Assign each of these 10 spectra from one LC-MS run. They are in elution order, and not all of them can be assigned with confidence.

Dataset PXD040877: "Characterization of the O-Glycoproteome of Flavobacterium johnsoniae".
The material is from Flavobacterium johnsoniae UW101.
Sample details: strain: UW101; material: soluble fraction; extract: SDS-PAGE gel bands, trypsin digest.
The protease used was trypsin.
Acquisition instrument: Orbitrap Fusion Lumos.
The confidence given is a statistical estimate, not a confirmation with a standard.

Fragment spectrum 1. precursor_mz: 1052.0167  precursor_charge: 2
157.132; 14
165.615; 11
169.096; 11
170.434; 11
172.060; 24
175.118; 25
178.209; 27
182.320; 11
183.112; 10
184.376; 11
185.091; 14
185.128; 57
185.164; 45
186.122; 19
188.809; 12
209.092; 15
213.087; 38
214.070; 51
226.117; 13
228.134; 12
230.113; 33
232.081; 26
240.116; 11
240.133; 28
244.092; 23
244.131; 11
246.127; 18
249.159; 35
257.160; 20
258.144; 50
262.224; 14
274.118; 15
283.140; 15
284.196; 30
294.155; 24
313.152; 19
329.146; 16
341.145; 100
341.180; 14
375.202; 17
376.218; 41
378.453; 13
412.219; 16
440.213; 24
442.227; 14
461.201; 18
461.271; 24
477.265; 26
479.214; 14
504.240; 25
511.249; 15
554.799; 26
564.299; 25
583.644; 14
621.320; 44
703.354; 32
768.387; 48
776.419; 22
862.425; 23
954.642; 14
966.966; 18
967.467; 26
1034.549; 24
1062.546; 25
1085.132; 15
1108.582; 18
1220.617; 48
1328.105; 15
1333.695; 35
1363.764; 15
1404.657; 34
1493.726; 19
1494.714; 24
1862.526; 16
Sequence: unassigned
Observed mass: 2102.019 Da

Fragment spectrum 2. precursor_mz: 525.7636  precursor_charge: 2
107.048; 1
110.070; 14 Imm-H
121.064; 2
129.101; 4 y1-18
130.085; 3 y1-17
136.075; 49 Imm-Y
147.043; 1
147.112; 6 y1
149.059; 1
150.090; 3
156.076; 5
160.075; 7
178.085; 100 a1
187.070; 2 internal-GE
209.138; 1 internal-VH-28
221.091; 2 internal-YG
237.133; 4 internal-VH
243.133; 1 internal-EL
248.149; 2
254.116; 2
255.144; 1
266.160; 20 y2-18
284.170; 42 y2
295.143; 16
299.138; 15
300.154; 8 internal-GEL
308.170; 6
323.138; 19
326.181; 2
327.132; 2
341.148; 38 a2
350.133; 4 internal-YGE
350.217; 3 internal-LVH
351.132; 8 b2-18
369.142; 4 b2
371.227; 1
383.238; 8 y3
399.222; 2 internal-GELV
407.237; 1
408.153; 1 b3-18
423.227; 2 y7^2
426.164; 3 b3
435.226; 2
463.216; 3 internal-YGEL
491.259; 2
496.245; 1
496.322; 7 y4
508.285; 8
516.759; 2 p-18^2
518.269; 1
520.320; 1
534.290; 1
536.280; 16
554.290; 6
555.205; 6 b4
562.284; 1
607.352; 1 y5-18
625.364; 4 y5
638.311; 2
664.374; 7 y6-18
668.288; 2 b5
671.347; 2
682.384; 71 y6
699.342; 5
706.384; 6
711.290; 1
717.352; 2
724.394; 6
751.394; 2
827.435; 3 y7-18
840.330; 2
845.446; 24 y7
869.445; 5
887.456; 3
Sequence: [Acetyl]-YYGELVHK, 85%
Modified residues: acetylation on the N-terminus | Monoisotopic mass: 1049.5182 Da | Observed mass: 1049.513 Da | Residues the ladder does not order: none

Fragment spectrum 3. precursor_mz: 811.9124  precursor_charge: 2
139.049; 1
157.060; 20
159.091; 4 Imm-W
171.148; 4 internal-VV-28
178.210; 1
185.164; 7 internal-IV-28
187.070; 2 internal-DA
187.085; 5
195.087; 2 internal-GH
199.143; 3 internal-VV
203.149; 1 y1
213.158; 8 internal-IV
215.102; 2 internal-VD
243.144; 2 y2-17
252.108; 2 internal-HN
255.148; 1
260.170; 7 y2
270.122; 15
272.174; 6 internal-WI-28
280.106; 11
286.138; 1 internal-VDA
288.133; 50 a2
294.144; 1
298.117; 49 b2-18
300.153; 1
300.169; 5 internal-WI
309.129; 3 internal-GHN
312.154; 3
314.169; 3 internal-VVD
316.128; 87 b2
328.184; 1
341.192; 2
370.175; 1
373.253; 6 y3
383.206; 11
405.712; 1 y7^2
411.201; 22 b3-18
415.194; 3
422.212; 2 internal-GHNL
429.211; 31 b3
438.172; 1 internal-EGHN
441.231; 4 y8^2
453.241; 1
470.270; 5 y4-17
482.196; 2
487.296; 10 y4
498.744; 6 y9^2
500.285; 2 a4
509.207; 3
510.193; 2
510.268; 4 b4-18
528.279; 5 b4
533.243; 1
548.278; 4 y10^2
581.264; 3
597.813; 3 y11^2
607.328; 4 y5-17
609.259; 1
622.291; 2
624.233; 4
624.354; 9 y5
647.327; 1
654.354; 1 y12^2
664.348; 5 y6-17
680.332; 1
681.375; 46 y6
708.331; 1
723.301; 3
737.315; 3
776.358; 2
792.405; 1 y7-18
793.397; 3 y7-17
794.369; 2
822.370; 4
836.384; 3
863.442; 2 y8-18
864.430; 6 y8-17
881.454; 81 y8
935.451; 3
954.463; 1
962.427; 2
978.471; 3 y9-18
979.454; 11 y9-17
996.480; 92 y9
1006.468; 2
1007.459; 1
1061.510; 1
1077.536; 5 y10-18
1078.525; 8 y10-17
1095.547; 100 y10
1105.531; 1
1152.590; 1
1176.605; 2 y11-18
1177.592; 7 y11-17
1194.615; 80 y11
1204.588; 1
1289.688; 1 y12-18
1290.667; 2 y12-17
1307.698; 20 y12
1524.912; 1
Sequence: EWIVVDAEGHNLGR[Dimethyl], 90%
Modified residues: dimethylation on R14 | Monoisotopic mass: 1621.8213 Da | Observed mass: 1621.810 Da | Residues the ladder does not order: E1-W2

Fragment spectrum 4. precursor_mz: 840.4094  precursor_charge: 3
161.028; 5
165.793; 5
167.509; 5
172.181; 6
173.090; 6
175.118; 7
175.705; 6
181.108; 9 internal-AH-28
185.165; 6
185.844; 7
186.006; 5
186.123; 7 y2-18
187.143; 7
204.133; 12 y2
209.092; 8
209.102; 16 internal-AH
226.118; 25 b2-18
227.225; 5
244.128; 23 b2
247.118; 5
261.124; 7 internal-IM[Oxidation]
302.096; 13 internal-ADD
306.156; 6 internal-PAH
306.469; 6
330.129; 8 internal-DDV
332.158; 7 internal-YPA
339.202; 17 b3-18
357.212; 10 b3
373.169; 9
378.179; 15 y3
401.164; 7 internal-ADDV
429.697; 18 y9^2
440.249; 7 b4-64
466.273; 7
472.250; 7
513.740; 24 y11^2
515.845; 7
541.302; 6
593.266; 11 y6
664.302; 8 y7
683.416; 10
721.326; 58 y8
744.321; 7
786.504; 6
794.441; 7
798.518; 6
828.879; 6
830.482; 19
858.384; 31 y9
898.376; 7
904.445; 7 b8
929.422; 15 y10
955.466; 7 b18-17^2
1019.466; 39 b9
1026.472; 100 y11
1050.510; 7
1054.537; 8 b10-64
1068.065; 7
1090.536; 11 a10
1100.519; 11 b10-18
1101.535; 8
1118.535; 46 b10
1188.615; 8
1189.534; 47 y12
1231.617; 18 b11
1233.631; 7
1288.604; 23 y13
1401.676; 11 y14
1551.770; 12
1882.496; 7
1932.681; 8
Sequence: DKIM[Oxidation]TLADDVIVYPAHGAGSAC[Propionamide]GK, 75%
Observed mass: 2518.206 Da

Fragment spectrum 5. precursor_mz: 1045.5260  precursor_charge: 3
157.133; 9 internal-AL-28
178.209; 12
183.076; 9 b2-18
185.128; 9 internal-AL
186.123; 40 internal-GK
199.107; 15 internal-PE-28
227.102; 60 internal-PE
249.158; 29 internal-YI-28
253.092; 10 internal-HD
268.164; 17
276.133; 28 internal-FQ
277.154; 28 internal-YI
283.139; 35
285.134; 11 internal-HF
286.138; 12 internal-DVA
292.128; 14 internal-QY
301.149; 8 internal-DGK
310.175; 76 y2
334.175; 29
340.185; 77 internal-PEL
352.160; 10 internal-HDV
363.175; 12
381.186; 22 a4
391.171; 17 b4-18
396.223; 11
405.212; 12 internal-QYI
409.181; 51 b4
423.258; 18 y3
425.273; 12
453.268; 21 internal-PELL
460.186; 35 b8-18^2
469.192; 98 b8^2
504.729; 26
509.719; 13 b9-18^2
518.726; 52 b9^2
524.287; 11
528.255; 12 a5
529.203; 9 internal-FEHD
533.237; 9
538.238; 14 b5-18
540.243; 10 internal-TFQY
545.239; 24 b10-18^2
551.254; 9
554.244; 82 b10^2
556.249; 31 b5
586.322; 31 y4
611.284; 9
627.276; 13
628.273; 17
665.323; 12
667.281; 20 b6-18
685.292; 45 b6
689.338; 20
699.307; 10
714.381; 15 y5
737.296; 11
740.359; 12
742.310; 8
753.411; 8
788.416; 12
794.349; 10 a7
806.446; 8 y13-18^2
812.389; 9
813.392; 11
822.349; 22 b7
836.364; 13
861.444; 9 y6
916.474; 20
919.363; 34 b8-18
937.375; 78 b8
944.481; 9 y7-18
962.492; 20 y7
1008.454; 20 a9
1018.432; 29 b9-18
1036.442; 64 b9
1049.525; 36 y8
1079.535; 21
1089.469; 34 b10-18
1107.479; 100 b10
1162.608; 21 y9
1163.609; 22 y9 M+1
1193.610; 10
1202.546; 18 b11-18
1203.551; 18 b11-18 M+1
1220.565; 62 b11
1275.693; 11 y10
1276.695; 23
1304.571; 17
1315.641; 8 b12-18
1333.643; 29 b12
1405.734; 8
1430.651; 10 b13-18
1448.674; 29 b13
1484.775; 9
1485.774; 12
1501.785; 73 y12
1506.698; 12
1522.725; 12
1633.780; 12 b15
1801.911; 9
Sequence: [Acetyl]-ASAHFEHDVALIDGKPELLSTFQYIYK, 90%
Modified residues: acetylation on the N-terminus | Monoisotopic mass: 3133.5761 Da | Observed mass: 3133.556 Da | Residues the ladder does not order: A1-H4, G14-K15, P16-E17, Y26-K27

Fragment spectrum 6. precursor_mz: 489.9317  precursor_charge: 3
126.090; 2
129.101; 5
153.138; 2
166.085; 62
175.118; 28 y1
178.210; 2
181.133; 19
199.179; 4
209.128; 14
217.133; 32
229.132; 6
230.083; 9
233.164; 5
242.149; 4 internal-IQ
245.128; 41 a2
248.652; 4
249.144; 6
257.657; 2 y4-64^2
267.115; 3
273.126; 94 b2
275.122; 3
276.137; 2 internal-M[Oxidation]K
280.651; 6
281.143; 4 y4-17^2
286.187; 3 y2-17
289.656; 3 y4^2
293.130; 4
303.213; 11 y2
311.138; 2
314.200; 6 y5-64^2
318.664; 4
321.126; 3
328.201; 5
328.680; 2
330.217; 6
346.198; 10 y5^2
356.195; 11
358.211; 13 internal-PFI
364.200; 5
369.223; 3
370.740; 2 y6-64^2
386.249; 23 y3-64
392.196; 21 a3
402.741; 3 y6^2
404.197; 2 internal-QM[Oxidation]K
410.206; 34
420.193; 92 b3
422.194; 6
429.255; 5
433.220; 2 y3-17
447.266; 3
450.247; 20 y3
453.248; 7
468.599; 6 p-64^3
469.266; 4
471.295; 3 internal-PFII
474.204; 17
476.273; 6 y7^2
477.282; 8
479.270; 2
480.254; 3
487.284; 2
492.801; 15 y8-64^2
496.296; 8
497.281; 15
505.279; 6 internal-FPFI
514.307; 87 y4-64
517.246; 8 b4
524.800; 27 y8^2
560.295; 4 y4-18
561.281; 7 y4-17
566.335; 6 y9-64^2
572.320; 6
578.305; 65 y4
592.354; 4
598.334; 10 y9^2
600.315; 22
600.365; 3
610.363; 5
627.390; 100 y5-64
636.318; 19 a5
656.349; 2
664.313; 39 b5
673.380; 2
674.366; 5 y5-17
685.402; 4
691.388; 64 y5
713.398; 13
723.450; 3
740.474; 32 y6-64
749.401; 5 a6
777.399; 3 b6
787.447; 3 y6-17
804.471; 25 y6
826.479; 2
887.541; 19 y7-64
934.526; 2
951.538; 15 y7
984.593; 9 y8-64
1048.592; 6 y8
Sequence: [Acetyl]-VMFPFIIQM[Oxidation]KR, 90%
Modified residues: acetylation on the N-terminus and oxidation on M9 | Monoisotopic mass: 1466.7778 Da | Observed mass: 1466.773 Da | Residues the ladder does not order: V1-M2

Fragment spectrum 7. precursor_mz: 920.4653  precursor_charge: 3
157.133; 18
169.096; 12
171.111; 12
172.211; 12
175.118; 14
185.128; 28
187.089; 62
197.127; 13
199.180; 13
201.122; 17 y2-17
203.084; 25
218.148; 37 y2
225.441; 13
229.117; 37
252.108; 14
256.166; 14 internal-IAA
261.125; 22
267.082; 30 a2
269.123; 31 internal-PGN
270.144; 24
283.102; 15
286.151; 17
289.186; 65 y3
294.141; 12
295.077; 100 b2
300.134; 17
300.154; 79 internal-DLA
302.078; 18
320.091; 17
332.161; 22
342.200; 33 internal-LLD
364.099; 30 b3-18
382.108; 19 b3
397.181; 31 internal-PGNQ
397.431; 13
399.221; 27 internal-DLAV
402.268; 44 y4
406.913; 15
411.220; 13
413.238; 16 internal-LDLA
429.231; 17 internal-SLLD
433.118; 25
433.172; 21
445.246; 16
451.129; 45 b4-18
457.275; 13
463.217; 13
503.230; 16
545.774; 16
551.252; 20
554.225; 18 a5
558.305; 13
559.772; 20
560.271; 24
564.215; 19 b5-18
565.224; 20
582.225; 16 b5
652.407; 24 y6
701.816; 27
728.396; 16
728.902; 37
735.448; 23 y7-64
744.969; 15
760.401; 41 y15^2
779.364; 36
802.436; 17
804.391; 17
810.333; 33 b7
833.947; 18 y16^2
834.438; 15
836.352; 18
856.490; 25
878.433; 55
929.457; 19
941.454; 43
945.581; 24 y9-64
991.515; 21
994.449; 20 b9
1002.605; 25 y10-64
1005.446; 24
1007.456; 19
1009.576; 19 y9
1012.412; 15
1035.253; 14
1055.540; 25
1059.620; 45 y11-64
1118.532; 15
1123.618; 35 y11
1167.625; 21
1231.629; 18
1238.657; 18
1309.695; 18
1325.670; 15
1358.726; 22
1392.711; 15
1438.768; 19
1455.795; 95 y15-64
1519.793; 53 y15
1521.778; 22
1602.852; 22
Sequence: MM[Dioxidation]SSLLDLAVFPGNQGGPLM[Oxidation]HIIAAK, 45%; or M[Dioxidation]MSSLLDLAVFPGNQGGPLM[Oxidation]HIIAAK, 40%
Observed mass: 2758.374 Da

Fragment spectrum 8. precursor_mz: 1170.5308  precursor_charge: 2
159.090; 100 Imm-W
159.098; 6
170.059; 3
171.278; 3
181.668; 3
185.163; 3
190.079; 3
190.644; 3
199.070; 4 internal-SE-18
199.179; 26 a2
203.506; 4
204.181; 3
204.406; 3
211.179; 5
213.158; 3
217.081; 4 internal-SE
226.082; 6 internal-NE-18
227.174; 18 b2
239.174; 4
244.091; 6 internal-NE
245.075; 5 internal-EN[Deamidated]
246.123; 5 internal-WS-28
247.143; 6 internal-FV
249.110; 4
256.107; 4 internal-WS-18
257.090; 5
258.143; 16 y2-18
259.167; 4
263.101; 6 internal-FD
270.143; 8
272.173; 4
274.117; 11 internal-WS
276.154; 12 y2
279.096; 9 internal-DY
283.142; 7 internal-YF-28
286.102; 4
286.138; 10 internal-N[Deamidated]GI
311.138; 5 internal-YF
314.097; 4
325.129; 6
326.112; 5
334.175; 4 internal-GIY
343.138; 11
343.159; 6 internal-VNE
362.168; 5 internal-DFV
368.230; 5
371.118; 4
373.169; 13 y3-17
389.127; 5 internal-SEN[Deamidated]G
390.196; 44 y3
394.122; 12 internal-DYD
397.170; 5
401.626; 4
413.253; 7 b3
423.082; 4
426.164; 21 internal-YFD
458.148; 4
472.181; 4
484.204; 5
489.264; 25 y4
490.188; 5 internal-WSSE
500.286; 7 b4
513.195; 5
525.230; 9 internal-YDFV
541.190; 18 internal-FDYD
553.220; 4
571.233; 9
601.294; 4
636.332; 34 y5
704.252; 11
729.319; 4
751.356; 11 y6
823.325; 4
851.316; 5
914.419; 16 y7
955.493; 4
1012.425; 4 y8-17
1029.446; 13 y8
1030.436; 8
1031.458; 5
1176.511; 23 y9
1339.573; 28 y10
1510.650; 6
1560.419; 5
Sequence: LLWSSEN[Deamidated]GIYFDYDFVNEK, 90%
Modified residues: deamidation on N7 | Monoisotopic mass: 2339.0634 Da | Observed mass: 2339.047 Da | Residues the ladder does not order: S5-I9, E18-K19

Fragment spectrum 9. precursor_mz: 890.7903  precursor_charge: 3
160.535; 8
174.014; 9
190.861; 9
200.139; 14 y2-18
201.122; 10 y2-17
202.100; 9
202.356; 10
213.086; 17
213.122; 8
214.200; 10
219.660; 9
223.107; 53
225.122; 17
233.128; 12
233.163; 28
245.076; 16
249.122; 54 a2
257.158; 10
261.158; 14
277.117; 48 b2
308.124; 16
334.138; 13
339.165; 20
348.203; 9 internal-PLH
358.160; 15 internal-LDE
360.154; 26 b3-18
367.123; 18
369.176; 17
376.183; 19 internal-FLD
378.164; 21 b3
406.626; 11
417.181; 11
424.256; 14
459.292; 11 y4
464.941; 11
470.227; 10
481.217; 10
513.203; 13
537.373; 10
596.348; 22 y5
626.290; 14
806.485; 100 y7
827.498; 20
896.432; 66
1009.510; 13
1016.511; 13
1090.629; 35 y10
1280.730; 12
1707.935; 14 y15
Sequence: FETAQN[Deamidated]GTIFLDEIGNIPLHLQAK, 85%
Modified residues: deamidation on N6 | Monoisotopic mass: 2669.3701 Da | Observed mass: 2669.349 Da | Residues the ladder does not order: F1-E2, A4-I9, F10-I14, G15-I17, P18-L19, L21-K24

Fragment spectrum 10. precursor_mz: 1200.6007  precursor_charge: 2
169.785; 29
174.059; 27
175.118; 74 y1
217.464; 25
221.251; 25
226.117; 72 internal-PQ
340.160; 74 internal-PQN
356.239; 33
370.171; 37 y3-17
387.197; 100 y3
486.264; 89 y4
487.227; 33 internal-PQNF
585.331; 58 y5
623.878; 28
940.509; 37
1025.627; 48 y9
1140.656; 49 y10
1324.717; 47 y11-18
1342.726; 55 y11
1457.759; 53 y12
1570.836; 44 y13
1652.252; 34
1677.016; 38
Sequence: EDVPQNFLDW[Oxidation]DTILIVVPDR, 40%
Observed mass: 2399.187 Da